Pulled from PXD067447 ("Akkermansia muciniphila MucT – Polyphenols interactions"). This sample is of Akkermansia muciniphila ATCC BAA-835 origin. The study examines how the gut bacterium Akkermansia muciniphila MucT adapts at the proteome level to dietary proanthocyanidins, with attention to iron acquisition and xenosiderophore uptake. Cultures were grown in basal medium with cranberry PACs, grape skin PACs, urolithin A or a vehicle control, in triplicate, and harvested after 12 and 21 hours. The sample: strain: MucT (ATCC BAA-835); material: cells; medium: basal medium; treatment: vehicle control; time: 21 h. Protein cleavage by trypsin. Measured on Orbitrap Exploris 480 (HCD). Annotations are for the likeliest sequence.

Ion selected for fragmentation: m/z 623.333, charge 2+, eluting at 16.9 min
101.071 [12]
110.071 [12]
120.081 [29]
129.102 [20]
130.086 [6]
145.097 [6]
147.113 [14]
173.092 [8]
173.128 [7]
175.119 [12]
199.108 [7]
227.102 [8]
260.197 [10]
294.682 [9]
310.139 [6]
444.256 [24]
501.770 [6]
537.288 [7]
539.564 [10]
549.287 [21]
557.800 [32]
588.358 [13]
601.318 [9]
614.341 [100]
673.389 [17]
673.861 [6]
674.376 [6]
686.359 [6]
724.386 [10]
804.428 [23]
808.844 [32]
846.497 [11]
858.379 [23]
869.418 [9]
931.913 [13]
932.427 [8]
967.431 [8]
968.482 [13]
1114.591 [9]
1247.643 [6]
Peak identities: 444.256 -> y8^2+, 588.358 -> y5, 175.119 -> y1, 173.092 -> b2, 537.288 -> y10^2+, 686.359 -> y6-NH3, 501.770 -> y9^2+, 145.097 -> a2
ID: TAADAIDSAVRR
Conf.: fairly high, 90%
Lower-ranked matches: nothing close
Modifications: none
Calculated mass: 1244.6473 Da
Explained intensity: 14%
Bonds covered: 5 of 11
Source protein: 3-isopropylmalate dehydrogenase (leuB, B2UQ84)
Residues: 324-335
Neutral mass: 1244.651 Da
Order taken from the database: T1-A2, A5-D7, S8-R11